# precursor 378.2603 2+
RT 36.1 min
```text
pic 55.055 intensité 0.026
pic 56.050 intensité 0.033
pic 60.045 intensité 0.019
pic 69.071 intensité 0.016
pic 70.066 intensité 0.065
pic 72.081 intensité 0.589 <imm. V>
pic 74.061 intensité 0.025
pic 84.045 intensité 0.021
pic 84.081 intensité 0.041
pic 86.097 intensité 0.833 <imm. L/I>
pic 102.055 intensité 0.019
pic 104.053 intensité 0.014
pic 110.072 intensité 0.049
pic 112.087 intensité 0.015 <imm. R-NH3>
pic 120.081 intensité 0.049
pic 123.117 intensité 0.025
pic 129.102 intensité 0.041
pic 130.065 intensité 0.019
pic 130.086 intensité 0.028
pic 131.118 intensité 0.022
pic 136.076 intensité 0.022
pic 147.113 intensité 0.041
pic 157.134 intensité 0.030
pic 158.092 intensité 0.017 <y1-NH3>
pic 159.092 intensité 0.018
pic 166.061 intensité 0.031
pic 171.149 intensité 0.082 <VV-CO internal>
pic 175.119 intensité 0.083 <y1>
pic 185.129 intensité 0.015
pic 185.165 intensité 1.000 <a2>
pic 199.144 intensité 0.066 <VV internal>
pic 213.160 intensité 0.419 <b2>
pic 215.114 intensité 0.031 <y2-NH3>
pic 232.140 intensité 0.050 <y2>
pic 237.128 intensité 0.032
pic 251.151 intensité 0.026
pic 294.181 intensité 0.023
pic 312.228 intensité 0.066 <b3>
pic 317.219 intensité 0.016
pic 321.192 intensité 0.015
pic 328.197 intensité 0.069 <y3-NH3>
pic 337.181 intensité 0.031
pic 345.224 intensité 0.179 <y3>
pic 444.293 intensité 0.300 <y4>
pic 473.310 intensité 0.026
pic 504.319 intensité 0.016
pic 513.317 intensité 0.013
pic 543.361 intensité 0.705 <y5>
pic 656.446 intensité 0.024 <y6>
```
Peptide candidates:
#1 VIVVLGR [near certain, 99%]
Elemental formula: C35H66N10O8
Monoisotopic mass: 754.5065 Da
Intensity explained: 84%
Backbone bonds with an ion: 6 of 6
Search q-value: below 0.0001
Measured neutral mass: 754.506 Da

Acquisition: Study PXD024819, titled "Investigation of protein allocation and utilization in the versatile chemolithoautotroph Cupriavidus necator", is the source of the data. The sample under study is from Cupriavidus necator H16. Experimental condition: strain: H16 (DSM 428); genome: GCA_000009285.2; material: whole cells; setting: chemostat steady state; medium: minimal medium, ammonium limitation (fructose carbon source); dilution rate: 0.20 per hour. Digested with trypsin. Instrument used: Q Exactive HF. Fragmentation used: HCD.